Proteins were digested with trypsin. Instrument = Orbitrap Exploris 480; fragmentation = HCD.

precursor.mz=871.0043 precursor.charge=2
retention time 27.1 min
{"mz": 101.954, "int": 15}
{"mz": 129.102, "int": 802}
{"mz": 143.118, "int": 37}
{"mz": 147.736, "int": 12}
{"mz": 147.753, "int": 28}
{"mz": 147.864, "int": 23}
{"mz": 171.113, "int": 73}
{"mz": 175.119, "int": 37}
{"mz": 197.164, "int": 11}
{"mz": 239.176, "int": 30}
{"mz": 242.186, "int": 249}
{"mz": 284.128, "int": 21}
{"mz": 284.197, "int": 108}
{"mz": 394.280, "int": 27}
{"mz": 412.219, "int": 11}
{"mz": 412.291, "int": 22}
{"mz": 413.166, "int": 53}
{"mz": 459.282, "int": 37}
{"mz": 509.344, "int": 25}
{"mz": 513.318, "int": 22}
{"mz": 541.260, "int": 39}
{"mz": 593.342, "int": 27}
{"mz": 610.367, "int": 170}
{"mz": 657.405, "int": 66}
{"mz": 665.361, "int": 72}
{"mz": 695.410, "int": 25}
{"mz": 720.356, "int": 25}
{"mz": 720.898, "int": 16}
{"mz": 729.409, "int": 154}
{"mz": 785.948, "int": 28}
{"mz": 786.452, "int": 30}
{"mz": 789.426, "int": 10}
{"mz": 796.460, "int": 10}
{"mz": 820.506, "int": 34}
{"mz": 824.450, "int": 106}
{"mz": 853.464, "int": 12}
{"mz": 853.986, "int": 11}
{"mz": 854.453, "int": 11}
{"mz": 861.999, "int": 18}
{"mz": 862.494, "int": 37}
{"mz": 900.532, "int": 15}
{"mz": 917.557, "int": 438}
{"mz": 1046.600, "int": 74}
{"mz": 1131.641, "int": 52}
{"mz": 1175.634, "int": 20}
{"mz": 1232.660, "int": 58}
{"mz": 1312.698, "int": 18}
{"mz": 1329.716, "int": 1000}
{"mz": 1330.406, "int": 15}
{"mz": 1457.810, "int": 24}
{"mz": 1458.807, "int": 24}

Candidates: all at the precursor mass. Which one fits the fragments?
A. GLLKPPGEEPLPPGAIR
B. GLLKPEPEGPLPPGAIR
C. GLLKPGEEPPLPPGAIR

It's C: GLLKPGEEPPLPPGAIR. The number of matched b and y ions is 15 for A, 15 for B and 21 for C.

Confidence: 0.99
Labelled peaks: {"143.118": "a2", "171.113": "b2", "175.119": "y1", "242.186": "internal LK", "284.197": "b3", "394.280": "b4-H2O", "412.219": "internal KPGE", "412.291": "b4", "413.166": "internal PGEE", "459.282": "y9(2+)", "509.344": "b5", "513.318": "y5", "593.342": "y6-NH3", "610.367": "y6", "665.361": "y13(2+)", "695.410": "b7", "720.898": "y14-NH3(2+)", "729.409": "y14(2+)", "785.948": "y15(2+)", "786.452": "y15(2+) M+1", "796.460": "a8", "820.506": "y8", "824.450": "b8", "861.999": "parent-H2O(2+)", "862.494": "parent-NH3(2+)", "900.532": "y9-NH3", "917.557": "y9", "1046.600": "y10", "1131.641": "b11", "1175.634": "y11", "1232.660": "y12", "1312.698": "y13-NH3", "1329.716": "y13", "1457.810": "y14", "1458.807": "y14 M+1"}